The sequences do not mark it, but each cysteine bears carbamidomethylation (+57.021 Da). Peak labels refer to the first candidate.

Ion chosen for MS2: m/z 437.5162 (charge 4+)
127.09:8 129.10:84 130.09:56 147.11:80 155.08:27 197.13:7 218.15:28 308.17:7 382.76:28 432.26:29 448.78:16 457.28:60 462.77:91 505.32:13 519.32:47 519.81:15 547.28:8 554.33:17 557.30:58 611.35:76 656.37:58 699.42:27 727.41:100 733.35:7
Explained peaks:
y1 147.11
y5 457.28
y6 554.33
y7 611.35
b7(2+) 382.76
b8(2+) 462.77
b9(2+) 519.32
y1-18 129.10
y1-17 130.09
int(GP-28) 127.09
int(GP) 155.08
int(PV) 197.13
Proposed peptide: KIRGPVLCLVGPPGVGK (probable, 90%)
Modified residues: only the fixed ones
Formula: C79H139N23O19S
Calculated mass: 1746.0338 Da
Share of listed intensity explained: 61%
Bond coverage: 7 of 16
Source protein: Lon protease (lon-II, Q88KI8)
Species: Pseudomonas putida
Residues whose order the peaks leave open: K1-L7, P13-G16

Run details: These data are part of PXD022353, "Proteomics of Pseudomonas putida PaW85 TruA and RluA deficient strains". Sample origin: Pseudomonas putida KT2440. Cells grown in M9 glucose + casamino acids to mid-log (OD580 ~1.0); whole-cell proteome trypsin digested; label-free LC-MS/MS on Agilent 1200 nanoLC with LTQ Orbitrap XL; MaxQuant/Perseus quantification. For digestion, trypsin was used. Instrument used: LTQ Orbitrap XL.